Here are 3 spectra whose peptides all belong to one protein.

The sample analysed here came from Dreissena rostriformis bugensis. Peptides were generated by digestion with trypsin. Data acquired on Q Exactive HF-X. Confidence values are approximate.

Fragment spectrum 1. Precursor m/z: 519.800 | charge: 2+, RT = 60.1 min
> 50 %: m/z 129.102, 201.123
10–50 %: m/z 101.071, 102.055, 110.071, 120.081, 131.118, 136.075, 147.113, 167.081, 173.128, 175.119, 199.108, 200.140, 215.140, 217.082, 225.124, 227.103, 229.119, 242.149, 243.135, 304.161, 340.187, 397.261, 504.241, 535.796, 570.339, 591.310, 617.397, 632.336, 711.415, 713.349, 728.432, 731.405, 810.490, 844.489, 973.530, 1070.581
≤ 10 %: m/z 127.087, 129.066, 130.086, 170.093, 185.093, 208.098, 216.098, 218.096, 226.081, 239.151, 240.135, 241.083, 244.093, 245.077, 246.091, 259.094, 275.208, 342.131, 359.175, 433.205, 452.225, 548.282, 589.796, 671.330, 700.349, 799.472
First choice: DIVNTVHIK
Est. probability: 99%
Peak labels:
y1-H2O: 129.102
a2: 201.123
b2: 229.119
y6: 711.415
y7: 810.490
y1: 147.113
imm(H): 110.071
y3: 397.261
y1-NH3: 130.086
Probable second peptide in the scan: LQDEPELVKAEER [z=3] - y1 175.119, b2 242.149, y2 304.161, y3 433.205, y4 504.241, y5 632.336, y6 731.405, y7 844.489, y8 973.530, y9 1070.581

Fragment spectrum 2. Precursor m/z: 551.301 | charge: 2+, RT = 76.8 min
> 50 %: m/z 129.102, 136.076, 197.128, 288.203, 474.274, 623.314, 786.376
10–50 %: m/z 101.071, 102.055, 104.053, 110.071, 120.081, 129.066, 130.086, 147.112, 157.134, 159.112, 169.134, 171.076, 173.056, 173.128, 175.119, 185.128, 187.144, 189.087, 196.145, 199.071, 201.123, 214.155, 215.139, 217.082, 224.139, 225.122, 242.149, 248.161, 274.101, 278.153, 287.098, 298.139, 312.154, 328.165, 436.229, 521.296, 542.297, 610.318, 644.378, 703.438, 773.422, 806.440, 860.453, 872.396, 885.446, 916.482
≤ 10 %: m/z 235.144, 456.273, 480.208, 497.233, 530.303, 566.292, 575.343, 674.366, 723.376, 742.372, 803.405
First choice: QLSEGLPVMK
Est. probability: 99%
Peak labels:
y4: 474.274
y1-H2O: 129.102
a2: 214.155
y1: 147.112
y2: 278.153
y6: 644.378
y8: 860.453
b6-H2O: 610.318
int SEG: 274.101
y1-NH3: 130.086
imm(E): 102.055
p-H2O++: 542.297
b8-H2O: 806.440
b2-NH3: 225.122
b2: 242.149
b2-H2O: 224.139
imm(M): 104.053
b3-NH3: 312.154
y7: 773.422
int PVM: 328.165
a1: 101.071
b5-H2O: 497.233
Probable second peptide in the scan: ESVYGYDIR [z=2] - y1 175.119, b2 217.082, y2 288.203, y4 566.292, y5 623.314, y6 786.376, y7 885.446

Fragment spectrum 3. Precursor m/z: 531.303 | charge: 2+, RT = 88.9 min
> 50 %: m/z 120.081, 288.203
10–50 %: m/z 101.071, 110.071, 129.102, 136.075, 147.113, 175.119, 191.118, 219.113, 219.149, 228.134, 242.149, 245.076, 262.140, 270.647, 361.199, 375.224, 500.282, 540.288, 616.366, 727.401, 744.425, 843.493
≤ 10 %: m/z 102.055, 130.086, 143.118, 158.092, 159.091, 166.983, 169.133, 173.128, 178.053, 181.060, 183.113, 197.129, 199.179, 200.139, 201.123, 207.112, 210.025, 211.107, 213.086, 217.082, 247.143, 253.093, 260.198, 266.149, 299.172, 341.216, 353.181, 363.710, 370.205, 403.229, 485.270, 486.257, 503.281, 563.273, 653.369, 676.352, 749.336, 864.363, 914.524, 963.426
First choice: FAVQIQLDK
Est. probability: 99%
Peak labels:
imm(F): 120.081
b2: 219.113
a2: 191.118
int VQ: 228.134
y1-H2O: 129.102
y5: 616.366
y7: 843.493
y6: 744.425
y1: 147.113
y3: 375.224
y6-NH3: 727.401
imm(Q): 101.071
y2: 262.140
int QI: 242.149
y4: 503.281
y8: 914.524
int VQ-CO: 200.139
int AVQ: 299.172
y1-NH3: 130.086
y4-NH3: 486.257
y4-H2O: 485.270
y6-H2O++: 363.710
int VQI: 341.216

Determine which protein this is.
Uncharacterized protein (DPMN_059409, A0A9D4C424, Dreissena polymorpha).